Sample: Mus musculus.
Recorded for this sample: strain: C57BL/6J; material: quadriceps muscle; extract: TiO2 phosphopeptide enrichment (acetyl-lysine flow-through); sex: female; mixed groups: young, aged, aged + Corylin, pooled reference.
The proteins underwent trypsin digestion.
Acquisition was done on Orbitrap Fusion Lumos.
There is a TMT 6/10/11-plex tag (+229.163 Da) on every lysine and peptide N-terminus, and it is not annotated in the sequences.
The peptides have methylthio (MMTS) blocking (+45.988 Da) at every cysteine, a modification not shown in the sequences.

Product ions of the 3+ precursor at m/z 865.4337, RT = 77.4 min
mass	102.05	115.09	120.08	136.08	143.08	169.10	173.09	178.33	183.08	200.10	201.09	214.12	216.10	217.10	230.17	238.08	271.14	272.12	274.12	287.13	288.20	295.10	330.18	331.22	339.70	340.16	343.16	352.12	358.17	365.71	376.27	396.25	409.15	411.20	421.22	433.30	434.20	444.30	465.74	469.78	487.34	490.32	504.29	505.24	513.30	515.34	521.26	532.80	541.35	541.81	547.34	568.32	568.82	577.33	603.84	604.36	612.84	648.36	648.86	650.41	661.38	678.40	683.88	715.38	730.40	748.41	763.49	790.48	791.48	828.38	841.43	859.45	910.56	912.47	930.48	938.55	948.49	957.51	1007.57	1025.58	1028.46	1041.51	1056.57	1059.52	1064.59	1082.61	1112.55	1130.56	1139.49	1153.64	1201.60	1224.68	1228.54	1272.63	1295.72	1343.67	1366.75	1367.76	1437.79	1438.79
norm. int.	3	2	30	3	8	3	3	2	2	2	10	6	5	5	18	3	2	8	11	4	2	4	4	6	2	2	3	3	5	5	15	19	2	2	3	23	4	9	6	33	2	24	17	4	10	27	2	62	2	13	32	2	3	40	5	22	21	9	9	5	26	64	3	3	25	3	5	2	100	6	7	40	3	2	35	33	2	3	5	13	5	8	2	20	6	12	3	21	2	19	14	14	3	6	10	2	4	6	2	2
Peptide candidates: {"TLAYLFSGAAAAAEAES[Phospho]GGGGGK": "near certain, 99%"}
Formula: C105[13C]8H179N26[15N]2O39P; Calculated monoisotopic mass: 2593.2831 Da; Precursor mass error: -1.5 ppm; Bond coverage: 21 of 22; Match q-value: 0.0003; Protein: Myosin-1 (Myh1, Q5SX40); Residues: 619-641; Protein's organism: Mus musculus; Neutral mass: 2593.279 Da; Residues whose order the peaks leave open: A15-E16
Fragment ions: 102.05 imm. E; 115.09 internal-AA-28; 120.08 imm. F; 136.08 imm. Y; 143.08 internal-AA; 173.09 internal-AE-28; 183.08 internal-AE-18; 200.10 internal-GAA; 201.09 internal-AE; 214.12 internal-AAA; 216.10 internal-SGA; 230.17 whole tag; 271.14 internal-GAAA; 272.12 internal-AAE; 287.13 internal-SGAA; 331.22 b1; 343.16 internal-AAAE; 365.71 y7-98^2; 376.27 y1; 433.30 y2; 444.30 b2; 465.74 y9-98^2; 487.34 a3; 490.32 y3; 515.34 b3; 547.34 y4; 604.36 y5; 650.41 a4; 661.38 y6; 678.40 b4; 730.40 y7-98; 763.49 a5; 791.48 b5; 828.38 y7; 910.56 a6; 930.48 y9-98; 938.55 b6; 1007.57 b7-18; 1025.58 b7; 1028.46 y9; 1059.52 y10-98; 1064.59 b8-18; 1082.61 b8; 1130.56 y11-98; 1139.49 y10-18; 1153.64 b9; 1201.60 y12-98; 1224.68 b10; 1228.54 y11; 1272.63 y13-98; 1295.72 b11; 1343.67 y14-98; 1366.75 b12; 1367.76 b12 iso1; 1437.79 b13; 1438.79 b13 iso1